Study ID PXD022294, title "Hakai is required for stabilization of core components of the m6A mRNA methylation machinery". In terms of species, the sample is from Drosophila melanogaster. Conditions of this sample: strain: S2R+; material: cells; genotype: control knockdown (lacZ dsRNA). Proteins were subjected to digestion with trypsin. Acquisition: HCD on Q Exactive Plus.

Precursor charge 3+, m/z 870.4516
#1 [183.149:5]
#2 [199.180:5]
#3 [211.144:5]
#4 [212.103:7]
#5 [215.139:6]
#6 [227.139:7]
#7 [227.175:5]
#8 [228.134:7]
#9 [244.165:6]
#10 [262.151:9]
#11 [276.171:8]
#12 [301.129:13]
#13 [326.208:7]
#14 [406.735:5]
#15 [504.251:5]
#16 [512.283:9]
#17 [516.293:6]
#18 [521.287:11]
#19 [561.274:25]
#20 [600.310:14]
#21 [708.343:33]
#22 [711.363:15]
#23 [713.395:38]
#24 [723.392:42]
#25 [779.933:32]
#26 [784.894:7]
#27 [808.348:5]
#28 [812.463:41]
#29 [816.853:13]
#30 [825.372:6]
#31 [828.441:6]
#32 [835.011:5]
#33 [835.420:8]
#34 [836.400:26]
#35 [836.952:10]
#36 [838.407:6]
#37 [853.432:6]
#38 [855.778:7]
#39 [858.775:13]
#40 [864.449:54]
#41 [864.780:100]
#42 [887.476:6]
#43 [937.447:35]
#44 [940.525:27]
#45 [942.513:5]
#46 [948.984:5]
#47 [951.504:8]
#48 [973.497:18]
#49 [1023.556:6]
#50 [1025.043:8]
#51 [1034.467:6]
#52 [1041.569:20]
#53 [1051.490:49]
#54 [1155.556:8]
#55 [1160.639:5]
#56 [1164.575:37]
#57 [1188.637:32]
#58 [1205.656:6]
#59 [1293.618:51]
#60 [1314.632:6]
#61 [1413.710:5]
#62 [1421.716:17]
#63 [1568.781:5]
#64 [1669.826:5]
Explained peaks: 262.151 = y2 +SR; 504.251 = y4 +NQ; 561.274 = y5 +G; 708.343 = y6 +F; 836.400 = y7 +Q; 937.447 = y8 +T; 1051.490 = y9 +N; 1164.575 = y10 +L; 1293.618 = y11 +E; 1421.716 = y12 +K; 711.363 = y12++; 1568.781 = y13 +F; 784.894 = y13++; 1669.826 = y14 +T; 835.420 = y14++; 948.984 = y16++ +VQ; 600.310 = b5; 713.395 = b6 +I; 812.463 = b7 +V; 406.735 = b7++; 940.525 = b8 +Q; 1041.569 = b9 +T; 521.287 = b9++; 1188.637 = b10 +F; 723.392 = b12++ +KE; 779.933 = b13++ +L; 836.952 = b14++ +N; 887.476 = b15++ +T; 951.504 = b16++ +Q; 1025.043 = b17++ +F; 1034.467 = y9-NH3; 1023.556 = b9-H2O; 512.283 = b9-H2O++; 828.441 = b14-NH3++; 1160.639 = a10; 864.449 = prec-H2O+++; 864.780 = prec-NH3+++; 199.180 = internal LI-CO; 227.175 = internal LI; 228.134 = internal VQ; 276.171 = internal FK
ID: NRESLIVQTFKELNTQFGNQSR (99%)
Molecular formula: C112H181N35O37
Calculated monoisotopic mass: 2608.3358 Da
Precursor error: -1.1 ppm
Protein match: E3 ubiquitin-protein ligase hyd (hyd, P51592)